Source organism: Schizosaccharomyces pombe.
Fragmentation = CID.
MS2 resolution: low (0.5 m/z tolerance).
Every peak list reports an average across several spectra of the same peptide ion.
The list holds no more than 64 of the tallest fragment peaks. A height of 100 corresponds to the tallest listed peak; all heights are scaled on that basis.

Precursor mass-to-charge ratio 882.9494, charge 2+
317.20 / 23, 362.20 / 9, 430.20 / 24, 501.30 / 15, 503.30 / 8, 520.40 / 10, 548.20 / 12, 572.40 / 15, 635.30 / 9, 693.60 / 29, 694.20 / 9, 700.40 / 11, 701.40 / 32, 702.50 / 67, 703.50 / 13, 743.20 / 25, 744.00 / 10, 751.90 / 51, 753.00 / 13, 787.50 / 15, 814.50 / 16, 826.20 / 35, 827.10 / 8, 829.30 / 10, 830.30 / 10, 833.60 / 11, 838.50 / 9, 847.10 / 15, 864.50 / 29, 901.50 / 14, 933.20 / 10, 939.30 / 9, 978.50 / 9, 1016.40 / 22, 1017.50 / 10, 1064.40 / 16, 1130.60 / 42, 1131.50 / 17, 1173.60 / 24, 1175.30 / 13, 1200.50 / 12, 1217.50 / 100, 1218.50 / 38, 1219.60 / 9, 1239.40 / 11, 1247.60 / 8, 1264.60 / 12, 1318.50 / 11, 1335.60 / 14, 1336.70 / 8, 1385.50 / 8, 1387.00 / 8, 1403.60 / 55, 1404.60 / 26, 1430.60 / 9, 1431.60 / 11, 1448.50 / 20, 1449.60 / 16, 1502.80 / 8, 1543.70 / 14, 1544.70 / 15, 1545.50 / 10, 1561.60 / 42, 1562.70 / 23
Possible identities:
1) YVVWSNDNSQAALLGK (confidence 99%)
Formula: C79H121N21O25 | Explained intensity: 70% | Backbone bonds with an ion: 13 of 15 | From protein: Putative coatomer subunit alpha (SPBPJ4664.04, Q96WV5) | Residues: 500-515 | Stretches of unproven order: Y1-V2, G15-K16
Peak labels: y3+ at 317.20; b3+ at 362.20; y4+ at 430.20; y5+ at 501.30; b4+ at 548.20; y6+ at 572.40; b5+ at 635.30; y7+ at 700.40; y13++ at 702.50; y14++ at 751.90; y8+ at 787.50; b7+ at 864.50; y9+ at 901.50; b8+ at 978.50; y10+ at 1016.40; y10+ M+1 at 1017.50; y11+ at 1130.60; y11+ M+1 at 1131.50; b10-H2O+ at 1175.30; y12-NH3+ at 1200.50; y12+ at 1217.50; y12+ M+1 at 1218.50; b11+ at 1264.60; b12-NH3+ at 1318.50; b12+ at 1335.60; b12+ M+1 at 1336.70; y13-H2O+ at 1385.50; y13+ at 1403.60; y13+ M+1 at 1404.60; b13-H2O+ at 1430.60; b13-NH3+ at 1431.60; b13+ at 1448.50; b13+ M+1 at 1449.60; y14+ at 1502.80; b14-H2O+ at 1543.70; b14-NH3+ at 1544.70; b14-NH3+ M+1 at 1545.50; b14+ at 1561.60; b14+ M+1 at 1562.70